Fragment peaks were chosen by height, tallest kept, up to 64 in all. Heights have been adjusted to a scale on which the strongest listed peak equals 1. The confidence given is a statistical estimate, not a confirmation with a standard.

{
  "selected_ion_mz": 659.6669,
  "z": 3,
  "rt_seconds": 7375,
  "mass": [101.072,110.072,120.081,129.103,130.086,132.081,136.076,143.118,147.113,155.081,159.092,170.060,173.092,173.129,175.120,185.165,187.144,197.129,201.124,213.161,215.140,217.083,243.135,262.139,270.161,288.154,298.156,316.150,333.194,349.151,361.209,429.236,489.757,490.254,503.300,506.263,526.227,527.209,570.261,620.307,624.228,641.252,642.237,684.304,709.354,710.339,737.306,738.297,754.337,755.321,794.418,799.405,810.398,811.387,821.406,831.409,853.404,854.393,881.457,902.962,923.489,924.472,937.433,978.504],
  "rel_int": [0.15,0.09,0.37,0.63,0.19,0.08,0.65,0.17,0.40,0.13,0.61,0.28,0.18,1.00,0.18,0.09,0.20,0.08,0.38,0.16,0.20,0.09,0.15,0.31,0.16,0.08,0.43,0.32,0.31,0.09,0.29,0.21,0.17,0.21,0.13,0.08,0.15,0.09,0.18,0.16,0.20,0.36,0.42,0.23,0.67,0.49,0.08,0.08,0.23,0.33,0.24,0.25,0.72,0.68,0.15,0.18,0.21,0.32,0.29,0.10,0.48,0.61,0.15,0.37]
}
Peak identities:
147.11,y1 +K
262.14,y2 +D
361.21,y3 +V
490.25,y4 +Q(+0.98)
710.34,y6 +GY
811.39,y7 +T
924.47,y8 +L
201.12,b2 +SL
129.10,y1-H2O
130.09,y1-NH3
831.41,y15-H2O^2
937.43,b9-NH3
173.13,a2
526.23,internal PGQNE
641.25,internal PGQNED
101.07,imm. Q
136.08,imm. Y
Likeliest peptide: SLPGQNEDLVLTGYQ(+0.98)VDK, 70%; else SLPGQN(+0.98)EDLVLTGYQVDK, 10%; else SLPGQ(+0.98)NEDLVLTGYQVDK, 10%
These differ only in where the modification sits.
Protein's organism: Homo sapiens; Neutral mass: 1975.979 Da

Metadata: The sample comes from Homo sapiens. Sample conditions: material: stimulated saliva; extract: LysC and trypsin digest; method: nano-LC C18 reversed phase, Q Exactive HF, top12 DDA HCD. Protease used: trypsin. The peptide ions were fragmented by HCD.